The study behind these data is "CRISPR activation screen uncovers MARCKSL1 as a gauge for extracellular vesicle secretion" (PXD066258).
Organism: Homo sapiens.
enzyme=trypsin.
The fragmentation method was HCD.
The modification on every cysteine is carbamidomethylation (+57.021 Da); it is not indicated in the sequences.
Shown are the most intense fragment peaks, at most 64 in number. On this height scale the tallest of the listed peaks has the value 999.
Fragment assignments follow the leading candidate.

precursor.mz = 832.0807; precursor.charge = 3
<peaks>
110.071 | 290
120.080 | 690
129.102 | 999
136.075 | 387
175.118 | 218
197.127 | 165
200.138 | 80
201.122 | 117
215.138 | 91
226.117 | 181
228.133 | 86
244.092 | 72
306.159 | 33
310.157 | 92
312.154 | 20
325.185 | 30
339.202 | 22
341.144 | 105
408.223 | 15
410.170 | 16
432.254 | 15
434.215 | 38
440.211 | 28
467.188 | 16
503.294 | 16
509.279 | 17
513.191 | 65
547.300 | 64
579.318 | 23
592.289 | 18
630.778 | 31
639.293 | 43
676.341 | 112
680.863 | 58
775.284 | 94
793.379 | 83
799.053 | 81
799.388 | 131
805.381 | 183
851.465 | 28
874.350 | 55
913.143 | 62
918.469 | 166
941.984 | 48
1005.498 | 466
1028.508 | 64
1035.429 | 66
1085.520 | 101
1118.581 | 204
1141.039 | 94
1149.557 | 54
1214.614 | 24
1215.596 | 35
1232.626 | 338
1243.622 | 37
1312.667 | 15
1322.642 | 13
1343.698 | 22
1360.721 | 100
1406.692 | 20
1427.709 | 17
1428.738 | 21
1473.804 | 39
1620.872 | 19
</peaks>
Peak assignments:
120.08  imm F
175.12  y1
197.13  b2
200.14  int. NL-CO
201.12  int. LS
226.12  int. PQ
228.13  int. NL
244.09  int. QD
306.16  y2
325.19  b3
341.14  int. PQD
410.17  int. FDF
434.22  y3
440.21  b4
503.29  int. FLKN
513.19  int. PQDGD
547.30  y4
676.34  y5
680.86  y11^2
799.05  y20^3
799.39  y20^3 iso1
805.38  y6
874.35  b8
918.47  y7
941.98  y15^2
1005.50  y8
1085.52  y18^2
1118.58  y9
1141.04  y19-NH3^2
1149.56  y19^2
1214.61  y10-H2O
1215.60  y10-NH3
1232.63  y10
1343.70  y11-NH3
1360.72  y11
1473.80  y12
1620.87  y13
Ranked matches:
1. VPQDGDFDFLKNLSLEELQMR, probability 99%
Calculated monoisotopic mass: 2493.2210 Da
Intensity explained: 63%
Cleavages seen: 18 of 20
Protein's organism: Homo sapiens
Measured neutral mass: 2493.220 Da